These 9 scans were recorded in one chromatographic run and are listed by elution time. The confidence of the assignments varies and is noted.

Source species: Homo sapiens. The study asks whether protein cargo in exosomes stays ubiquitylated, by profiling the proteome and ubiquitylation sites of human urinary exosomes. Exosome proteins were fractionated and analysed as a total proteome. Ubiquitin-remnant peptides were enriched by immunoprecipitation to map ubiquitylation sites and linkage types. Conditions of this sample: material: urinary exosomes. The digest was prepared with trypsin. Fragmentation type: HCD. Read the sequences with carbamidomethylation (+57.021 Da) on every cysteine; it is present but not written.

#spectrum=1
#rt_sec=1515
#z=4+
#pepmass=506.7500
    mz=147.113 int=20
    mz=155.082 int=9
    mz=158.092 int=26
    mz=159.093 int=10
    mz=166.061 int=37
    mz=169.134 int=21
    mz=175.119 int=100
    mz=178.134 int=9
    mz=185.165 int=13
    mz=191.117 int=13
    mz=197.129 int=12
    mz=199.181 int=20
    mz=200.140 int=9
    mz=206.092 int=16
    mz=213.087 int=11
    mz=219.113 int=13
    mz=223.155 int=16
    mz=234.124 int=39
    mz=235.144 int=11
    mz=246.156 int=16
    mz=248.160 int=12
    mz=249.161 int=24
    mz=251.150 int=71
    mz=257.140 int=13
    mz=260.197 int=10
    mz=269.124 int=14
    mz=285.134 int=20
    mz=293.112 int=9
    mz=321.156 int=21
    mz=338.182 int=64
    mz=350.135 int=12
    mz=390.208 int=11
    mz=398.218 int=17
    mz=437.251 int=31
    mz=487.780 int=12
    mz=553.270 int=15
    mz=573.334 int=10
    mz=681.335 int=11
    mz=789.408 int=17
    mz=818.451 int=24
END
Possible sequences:
#1 IHFSGYDNDRPGNLVYR selected as M+1	90%
Explained peaks:
  175.12 y1+
  251.15 b2+
  338.18 y2+
  234.12 b4-H2O++
  437.25 y3+
  158.09 y1-NH3+
  818.45 y7+
  321.16 y2-NH3+
  285.13 internal HF
  398.22 b3+
  223.16 a2+
  269.12 internal PGN
  257.14 internal HF-CO
  487.78 y8++
  155.08 internal PG

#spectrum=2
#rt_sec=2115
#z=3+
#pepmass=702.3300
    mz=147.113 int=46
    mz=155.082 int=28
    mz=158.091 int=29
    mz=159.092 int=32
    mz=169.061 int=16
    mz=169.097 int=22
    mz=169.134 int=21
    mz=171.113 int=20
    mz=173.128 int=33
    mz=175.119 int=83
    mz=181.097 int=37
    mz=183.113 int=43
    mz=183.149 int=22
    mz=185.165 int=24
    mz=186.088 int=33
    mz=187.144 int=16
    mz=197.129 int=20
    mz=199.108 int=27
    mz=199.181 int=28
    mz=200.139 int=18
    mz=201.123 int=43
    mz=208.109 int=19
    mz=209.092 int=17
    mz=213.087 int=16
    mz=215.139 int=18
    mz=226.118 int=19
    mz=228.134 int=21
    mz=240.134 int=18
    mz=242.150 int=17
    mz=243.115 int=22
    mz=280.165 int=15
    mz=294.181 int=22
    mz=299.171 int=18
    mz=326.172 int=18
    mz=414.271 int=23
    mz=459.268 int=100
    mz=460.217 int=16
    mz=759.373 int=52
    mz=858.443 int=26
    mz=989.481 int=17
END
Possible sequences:
#1 Q[Deamidated]PLSSMCPTIMVGQDGQVR	50%
#2 QPLSSMCPTIMVGQDGQVR selected as M+1	40%
Deamidation and a 13C precursor both add about 1 Da.
Explained peaks under the best match:
  459.27 y4+
  175.12 y1+
  759.37 y7+
  158.09 y1-NH3+
  199.11 a2+
  858.44 y8+
  209.09 b2-H2O+
  989.48 y9+

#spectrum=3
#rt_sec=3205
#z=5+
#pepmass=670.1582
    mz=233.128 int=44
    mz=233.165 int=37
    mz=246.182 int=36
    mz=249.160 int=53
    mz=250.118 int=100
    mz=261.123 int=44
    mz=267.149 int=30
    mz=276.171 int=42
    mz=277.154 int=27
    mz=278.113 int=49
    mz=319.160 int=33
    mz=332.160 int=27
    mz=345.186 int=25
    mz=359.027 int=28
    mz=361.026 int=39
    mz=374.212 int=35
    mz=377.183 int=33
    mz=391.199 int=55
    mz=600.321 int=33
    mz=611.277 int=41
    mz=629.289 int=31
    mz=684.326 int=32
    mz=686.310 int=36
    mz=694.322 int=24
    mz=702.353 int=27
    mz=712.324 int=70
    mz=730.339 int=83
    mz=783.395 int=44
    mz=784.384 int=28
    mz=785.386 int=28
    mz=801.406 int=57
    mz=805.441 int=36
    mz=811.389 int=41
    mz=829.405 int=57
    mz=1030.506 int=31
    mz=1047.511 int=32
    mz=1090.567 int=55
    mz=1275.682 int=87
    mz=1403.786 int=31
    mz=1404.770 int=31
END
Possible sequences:
#1 ELDRDTVFALVNYIFFKGKWERPFEVK	90%
Explained peaks:
  1275.68 y10+
  730.34 b6+
  712.32 b6-H2O+
  801.41 a7+
  829.41 b7+
  1090.57 y8+
  391.20 internal NYI
  611.28 b5-H2O+
  811.39 b7-H2O+
  246.18 y2+
  600.32 internal KWER
  377.18 internal VNY
  1047.51 b9+
  629.29 b5+
  1403.79 y11+

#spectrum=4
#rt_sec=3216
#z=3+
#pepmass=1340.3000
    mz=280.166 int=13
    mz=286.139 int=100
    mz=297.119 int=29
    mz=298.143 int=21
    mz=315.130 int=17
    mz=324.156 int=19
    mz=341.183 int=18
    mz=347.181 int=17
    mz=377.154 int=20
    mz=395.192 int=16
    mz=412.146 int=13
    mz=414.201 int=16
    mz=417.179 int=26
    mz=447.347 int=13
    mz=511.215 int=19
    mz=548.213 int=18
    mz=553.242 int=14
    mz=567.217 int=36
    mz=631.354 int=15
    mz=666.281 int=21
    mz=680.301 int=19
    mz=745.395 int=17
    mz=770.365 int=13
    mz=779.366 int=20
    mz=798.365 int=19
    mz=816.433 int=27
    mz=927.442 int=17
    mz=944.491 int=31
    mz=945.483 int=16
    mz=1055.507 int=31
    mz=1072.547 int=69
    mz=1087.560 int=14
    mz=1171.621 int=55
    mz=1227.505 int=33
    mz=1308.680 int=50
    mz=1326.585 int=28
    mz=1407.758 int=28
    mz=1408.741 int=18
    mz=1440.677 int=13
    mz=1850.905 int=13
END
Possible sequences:
#1 DLGMMIHEQGDVIDSIEAN[Deamidated]VENAEVHVQQANQQLSR	55%
#2 DLGMMIHEQGDVIDSIEANVENAEVHVQQANQQLSR selected as M+1	20%
#3 DLGMMIHEQGDVIDSIEANVEN[Deamidated]AEVHVQQANQQLSR	15%
Explained peaks under the best match:
  286.14 b3+
  1072.55 y9+
  1171.62 y10+
  1308.68 y11+
  1227.51 b11+
  1055.51 y9-NH3+
  944.49 y8+
  297.12 internal EQG-H2O
  1326.59 b12+
  1407.76 y12+
  816.43 y7+
  417.18 b4+
  798.37 b7+
  548.21 b5+
  745.40 y6+
  315.13 internal EQG
  414.20 internal VENA
  631.35 y5+
  1850.91 y16+
  770.37 a7+

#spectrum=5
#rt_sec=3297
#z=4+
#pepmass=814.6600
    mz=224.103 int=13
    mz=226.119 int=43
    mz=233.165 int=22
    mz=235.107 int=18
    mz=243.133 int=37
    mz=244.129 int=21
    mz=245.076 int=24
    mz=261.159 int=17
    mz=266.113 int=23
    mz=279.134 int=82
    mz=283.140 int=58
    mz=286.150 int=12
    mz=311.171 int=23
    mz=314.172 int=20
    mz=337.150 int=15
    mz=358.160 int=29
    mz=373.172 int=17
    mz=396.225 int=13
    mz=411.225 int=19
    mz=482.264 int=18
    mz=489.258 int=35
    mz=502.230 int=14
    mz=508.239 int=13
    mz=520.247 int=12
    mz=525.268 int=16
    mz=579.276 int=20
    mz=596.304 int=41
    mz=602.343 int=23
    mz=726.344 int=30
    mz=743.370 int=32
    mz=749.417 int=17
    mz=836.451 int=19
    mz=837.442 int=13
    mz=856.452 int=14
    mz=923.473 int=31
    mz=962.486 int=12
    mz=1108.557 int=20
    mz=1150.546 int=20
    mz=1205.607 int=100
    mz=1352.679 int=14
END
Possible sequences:
#1 NPALEAFLAQFSQLEDKFPGQSSFLWQR selected as M+1	50%
#2 NPALEAFLAQ[Deamidated]FSQLEDKFPGQSSFLWQR	20%
#3 NPALEAFLAQFSQ[Deamidated]LEDKFPGQSSFLWQR	20%
Explained peaks under the best match:
  1205.61 y10+
  283.14 b3+
  596.30 b6+
  243.13 internal LE
  489.26 y3+
  743.37 b7+
  923.47 y7+
  726.34 b7-NH3+
  358.16 internal LED
  245.08 internal ED
  602.34 y4+
  266.11 b3-NH3+
  233.17 internal FL-CO
  244.13 internal DK
  579.28 b6-NH3+
  314.17 internal ALE
  1108.56 y9+
  836.45 y6+
  411.23 internal PALE
  482.26 internal PALEA
  235.11 internal FS
  373.17 internal EDK
  261.16 internal FL
  749.42 y5+
  525.27 b5+
  856.45 b8+
  1352.68 y11+
  396.23 b4+
  508.24 b5-NH3+
  286.15 y2-NH3+

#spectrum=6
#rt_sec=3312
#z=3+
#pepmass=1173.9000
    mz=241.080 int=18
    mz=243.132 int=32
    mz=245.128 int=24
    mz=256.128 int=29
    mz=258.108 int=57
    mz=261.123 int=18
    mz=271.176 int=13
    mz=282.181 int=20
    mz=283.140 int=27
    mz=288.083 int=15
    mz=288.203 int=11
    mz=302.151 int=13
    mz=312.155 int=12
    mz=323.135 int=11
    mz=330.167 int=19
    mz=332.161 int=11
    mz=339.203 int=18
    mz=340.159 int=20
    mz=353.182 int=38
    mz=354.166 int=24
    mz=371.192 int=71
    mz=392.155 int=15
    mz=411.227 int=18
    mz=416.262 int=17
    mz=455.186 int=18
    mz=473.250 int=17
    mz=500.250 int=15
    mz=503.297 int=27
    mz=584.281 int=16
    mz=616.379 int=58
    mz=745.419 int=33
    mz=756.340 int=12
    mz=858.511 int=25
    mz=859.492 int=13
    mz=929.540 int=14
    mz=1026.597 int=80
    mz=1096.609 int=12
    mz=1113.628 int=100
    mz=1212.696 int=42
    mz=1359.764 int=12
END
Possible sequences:
#1 QELFPFGPGQGDLELEDGDDFVSPALELSGALR selected as M+1	55%
#2 QELFPFGPGQ[Deamidated]GDLELEDGDDFVSPALELSGALR	35%
Explained peaks under the best match:
  1113.63 y11+
  1026.60 y10+
  371.19 b3+
  616.38 y6+
  258.11 b2+
  1212.70 y12+
  353.18 b3-H2O+
  745.42 y7+
  243.13 internal EL
  256.13 internal SPA
  503.30 y5+
  283.14 internal PGQ
  858.51 y8+
  245.13 internal FP
  354.17 b3-NH3+
  282.18 internal PAL
  330.17 internal ELS
  241.08 b2-NH3+
  411.23 internal PALE
  455.19 internal PGQGD
  416.26 y4+
  584.28 internal PFGPGQ
  500.25 b4-H2O+
  288.08 internal DGD
  929.54 y9+
  271.18 y2-NH3+
  302.15 internal PFG
  1096.61 y11-NH3+
  312.16 internal ELS-H2O
  1359.76 y13+
  288.20 y2+

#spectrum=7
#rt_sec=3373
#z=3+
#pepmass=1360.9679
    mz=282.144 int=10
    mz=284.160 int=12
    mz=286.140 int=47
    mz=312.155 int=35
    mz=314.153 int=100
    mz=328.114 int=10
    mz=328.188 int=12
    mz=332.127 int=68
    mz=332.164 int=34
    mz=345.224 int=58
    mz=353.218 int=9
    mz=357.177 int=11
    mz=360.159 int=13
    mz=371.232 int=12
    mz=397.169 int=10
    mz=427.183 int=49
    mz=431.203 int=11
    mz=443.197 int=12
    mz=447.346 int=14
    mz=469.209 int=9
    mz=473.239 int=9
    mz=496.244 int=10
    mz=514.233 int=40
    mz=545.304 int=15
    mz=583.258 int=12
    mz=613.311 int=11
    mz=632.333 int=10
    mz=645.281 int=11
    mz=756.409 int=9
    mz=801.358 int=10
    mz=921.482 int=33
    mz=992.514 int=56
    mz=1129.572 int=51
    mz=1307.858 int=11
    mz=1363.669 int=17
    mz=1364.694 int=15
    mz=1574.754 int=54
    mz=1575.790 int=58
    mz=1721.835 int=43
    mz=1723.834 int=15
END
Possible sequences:
#1 MTVMEAVDLLDGLVDESDPDVDFPNSFHAFQTAEGIR	90%
Explained peaks:
  314.15 b3-H2O+
  332.13 internal MEA
  345.22 y3+
  992.51 y9+
  1574.75 y14+
  1129.57 y10+
  427.18 internal DPDV
  286.14 internal AVD
  1721.84 y15+
  312.16 internal PDV
  332.16 b3+
  921.48 y8+
  1363.67 y12+
  545.30 y5+
  360.16 internal VME
  583.26 internal PNSFH
  328.19 internal VDL
  328.11 internal DPD

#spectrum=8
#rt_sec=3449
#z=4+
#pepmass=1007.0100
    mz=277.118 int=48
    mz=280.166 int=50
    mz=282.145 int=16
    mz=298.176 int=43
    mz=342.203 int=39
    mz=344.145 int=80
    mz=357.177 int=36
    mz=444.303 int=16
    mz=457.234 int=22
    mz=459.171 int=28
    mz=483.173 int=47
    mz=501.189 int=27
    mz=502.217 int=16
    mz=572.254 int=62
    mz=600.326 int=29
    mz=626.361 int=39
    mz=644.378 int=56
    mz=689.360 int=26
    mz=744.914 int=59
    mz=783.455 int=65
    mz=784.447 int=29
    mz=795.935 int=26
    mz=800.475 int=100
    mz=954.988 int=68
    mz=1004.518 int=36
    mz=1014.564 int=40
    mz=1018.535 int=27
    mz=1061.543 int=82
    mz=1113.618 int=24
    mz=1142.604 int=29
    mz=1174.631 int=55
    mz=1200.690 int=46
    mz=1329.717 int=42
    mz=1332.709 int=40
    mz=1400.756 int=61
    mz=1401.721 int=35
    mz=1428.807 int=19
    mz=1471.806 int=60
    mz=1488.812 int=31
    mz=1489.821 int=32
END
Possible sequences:
#1 DLIDDLKSELSGN[Deamidated]FEQVIVGMMTPTVLYDVQELRR	60%
#2 DLIDDLKSELSGNFEQVIVGMMTPTVLYDVQELRR selected as M+1	20%
#3 DLIDDLKSELSGNFEQ[Deamidated]VIVGMMTPTVLYDVQELRR	5%
Explained peaks under the best match:
  800.48 y6+
  1061.54 y8-NH3+
  344.15 internal IDD
  954.99 y16++
  783.46 y6-NH3+
  572.25 b5+
  1471.81 y12-NH3+
  744.91 y12++
  1174.63 y20++
  280.17 internal PTV-H2O
  277.12 internal FE
  298.18 internal PTV
  342.20 b3+
  1004.52 y17++
  357.18 internal EQV
  1489.82 y12+ M+1
  1488.81 y12+
  1142.60 b10+
  457.23 b4+
  444.30 y3+

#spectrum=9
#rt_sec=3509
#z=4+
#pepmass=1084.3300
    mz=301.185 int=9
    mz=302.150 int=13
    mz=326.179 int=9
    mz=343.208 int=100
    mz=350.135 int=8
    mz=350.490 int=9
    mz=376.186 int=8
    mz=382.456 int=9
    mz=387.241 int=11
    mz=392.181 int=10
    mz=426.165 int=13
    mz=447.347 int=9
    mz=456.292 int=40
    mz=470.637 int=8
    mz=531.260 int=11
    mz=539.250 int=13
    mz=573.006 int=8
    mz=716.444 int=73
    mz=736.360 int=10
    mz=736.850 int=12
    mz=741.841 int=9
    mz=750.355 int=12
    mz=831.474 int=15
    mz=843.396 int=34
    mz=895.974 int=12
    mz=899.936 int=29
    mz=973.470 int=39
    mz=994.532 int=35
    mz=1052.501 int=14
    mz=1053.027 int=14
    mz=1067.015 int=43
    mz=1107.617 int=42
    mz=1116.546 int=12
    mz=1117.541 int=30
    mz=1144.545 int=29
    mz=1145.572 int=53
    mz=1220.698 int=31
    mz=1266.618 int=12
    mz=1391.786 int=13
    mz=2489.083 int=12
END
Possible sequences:
#1 SFGSAVITHNFSNHWIFWVGPFIGGALAVLIYDFILAPR selected as M+1	90%
Explained peaks:
  343.21 y3+
  716.44 y6+
  1107.62 y9+
  456.29 y4+
  973.47 b17++
  994.53 y8+
  843.40 b15++
  1220.70 y10+
  899.94 b16++
  1144.55 b20++
  831.47 y7+
  539.25 internal IYDF
  302.15 internal GPF
  426.17 internal YDF
  750.36 b14++
  1266.62 b22++
  531.26 b6-H2O+
  392.18 internal IYD
  326.18 y3-NH3+
  741.84 b14-NH3++
  376.19 internal DFI